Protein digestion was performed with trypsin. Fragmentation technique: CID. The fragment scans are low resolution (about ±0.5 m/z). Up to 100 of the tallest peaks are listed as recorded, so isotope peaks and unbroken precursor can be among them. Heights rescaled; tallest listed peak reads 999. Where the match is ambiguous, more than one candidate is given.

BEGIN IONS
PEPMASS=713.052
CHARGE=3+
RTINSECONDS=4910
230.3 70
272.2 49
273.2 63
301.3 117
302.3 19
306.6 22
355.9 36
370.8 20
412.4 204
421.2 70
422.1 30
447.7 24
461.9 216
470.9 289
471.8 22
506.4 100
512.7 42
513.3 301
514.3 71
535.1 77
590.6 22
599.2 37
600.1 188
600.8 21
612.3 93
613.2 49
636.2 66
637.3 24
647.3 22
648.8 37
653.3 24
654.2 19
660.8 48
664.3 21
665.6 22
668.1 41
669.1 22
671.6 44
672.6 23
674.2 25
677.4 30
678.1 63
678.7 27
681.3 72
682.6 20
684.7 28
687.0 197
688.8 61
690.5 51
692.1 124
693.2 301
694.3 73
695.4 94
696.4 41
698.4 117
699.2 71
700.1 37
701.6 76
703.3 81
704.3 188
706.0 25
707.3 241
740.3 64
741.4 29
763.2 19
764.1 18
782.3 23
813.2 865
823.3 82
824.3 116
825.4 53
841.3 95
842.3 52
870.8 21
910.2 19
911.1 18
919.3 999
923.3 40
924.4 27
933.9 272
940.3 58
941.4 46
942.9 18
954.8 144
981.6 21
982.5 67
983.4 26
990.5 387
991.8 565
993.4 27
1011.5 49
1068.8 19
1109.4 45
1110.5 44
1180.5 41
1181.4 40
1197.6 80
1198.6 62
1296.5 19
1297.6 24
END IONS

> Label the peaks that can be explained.
272.2 [y2]; 273.2 [a1]; 301.3 [b1]; 470.9 [y8 2+ or b7 2+]; 506.4 [b8 2+]; 513.3 [b3]; 514.3 [b3 isotope]; 612.3 [b4]; 613.2 [b4 isotope]; 653.3 [y5]; 707.3 [prec-H2O 3+]; 740.3 [b5]; 741.4 [b5 isotope]; 813.2 [y15 2+]; 823.3 [y7-H2O or b6-H2O]; 824.3 [b6-NH3 or y7-NH3]; 841.3 [y7 or b6]; 919.3 [y17 2+]; 933.9 [b16 2+]; 1011.5 [b8]; 1197.6 [y11 or b10]

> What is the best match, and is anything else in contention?
[TMT6plex]-APDVQTVAGEVMGPQRPR - 0.99

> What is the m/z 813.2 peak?
The ion observed at m/z 813.2 is y15 2+. It represents the last 15 residues (VQTVAGEVMGPQRPR), charge 2+.